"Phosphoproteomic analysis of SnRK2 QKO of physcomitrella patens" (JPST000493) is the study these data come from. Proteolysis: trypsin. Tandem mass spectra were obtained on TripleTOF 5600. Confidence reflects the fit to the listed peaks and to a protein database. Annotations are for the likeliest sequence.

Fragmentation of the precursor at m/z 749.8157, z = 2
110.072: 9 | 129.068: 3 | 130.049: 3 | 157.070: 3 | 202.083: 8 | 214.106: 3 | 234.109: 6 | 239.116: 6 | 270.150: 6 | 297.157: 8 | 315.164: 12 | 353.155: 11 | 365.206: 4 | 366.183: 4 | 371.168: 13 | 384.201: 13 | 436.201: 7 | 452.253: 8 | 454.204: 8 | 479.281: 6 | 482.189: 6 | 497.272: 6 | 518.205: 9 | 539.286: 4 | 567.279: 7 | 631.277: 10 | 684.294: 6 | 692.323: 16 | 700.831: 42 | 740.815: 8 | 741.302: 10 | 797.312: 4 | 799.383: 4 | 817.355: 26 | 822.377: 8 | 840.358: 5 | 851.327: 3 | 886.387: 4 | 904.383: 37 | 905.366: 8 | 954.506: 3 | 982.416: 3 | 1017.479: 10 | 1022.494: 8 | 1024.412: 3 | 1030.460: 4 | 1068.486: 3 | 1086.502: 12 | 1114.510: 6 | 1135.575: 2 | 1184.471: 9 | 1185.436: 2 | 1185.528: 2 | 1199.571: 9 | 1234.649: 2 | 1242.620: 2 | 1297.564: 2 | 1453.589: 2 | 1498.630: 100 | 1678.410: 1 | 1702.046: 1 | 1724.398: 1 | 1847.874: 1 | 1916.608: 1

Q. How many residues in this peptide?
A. 13 residues long.

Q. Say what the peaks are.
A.
1498.630  parent+
700.831  parent-H3PO4++
904.383  y8+
817.355  y7+
371.168  y3+
1086.502  y10-H3PO4+
315.164  b3+
353.155  y3-H2O+
741.302  parent-NH3++
1017.479  y9+
1199.571  y11-H3PO4+
110.072  H immonium
518.205  y4+
1184.471  y10+
297.157  b3-H2O+
454.204  y4-CH4SO+
740.815  parent-H2O++
202.083  b2+
234.109  y2+
239.116  internal HT
497.272  b5-H3PO4+
886.387  y8-H2O+
797.312  b7+
851.327  b8-NH3+
1297.564  y11+

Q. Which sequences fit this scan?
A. NSLS(ph)LSDALM(ox)HTN, very high